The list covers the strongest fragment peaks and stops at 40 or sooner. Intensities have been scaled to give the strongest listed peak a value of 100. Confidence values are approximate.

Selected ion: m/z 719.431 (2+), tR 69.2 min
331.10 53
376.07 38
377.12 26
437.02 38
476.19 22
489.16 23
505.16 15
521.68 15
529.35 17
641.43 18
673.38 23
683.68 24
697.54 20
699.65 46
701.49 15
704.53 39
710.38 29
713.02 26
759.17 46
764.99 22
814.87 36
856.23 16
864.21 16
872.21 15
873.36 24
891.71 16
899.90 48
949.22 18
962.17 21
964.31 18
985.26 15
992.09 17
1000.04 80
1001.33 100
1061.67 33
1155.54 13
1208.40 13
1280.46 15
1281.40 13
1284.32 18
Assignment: (tmt)-FVC(cam)EAILK(tmt) (prob. 95%)
Modified residues: a TMT 6/10/11-plex tag on the N-terminus, carbamidomethylation on C3 and a TMT 6/10/11-plex tag on K8; Calculated mass: 1436.8467 Da; Protein's organism: Mus musculus; Measured neutral mass: 1436.847 Da; Order not shown by the fragments: C3-E4, A5-I6
Labelled peaks: 376.07 y1+, 1061.67 y7+, 710.38 precursor-H2O++, 489.16 y2+, 673.38 y4+, 764.99 b4+, 476.19 b2+, 962.17 y6+, 949.22 b6+

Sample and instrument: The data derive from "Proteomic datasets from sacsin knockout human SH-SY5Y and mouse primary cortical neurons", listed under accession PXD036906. Sample organism: Mus musculus. The digestion used trypsin. Fragmentation | CID. Fragment masses are of low resolution, good to about 0.5 m/z.